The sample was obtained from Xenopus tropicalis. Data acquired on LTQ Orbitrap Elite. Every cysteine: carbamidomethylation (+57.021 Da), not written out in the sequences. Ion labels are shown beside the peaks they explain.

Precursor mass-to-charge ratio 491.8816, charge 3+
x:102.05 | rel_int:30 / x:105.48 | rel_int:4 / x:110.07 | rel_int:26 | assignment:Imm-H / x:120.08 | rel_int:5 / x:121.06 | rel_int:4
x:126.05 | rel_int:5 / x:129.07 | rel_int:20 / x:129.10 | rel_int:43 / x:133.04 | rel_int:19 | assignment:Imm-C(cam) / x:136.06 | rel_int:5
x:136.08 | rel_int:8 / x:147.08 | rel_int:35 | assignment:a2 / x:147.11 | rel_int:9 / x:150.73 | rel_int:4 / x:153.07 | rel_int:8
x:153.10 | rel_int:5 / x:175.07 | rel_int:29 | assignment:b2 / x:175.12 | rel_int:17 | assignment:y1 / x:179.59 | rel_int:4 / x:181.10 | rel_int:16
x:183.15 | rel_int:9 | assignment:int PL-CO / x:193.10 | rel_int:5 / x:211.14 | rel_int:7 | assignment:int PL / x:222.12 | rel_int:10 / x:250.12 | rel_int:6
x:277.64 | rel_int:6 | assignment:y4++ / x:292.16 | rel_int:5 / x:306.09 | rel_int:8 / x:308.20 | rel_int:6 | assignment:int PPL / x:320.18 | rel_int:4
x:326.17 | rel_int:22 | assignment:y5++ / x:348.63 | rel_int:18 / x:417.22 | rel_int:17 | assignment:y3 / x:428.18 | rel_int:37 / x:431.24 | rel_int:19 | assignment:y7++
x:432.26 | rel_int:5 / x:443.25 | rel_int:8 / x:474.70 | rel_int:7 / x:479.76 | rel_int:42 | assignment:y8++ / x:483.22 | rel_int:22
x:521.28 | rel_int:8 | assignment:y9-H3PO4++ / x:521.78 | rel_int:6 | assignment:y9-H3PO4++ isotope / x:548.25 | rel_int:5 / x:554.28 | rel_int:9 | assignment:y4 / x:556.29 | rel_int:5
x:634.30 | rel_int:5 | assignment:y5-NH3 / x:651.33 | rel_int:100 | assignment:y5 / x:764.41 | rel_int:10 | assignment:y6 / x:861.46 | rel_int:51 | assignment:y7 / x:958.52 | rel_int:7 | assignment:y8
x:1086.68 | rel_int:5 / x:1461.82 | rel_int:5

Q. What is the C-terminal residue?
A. R, arginine.

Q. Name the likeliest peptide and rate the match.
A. SSCT(ph)PPLPHQNR (prob. 95%)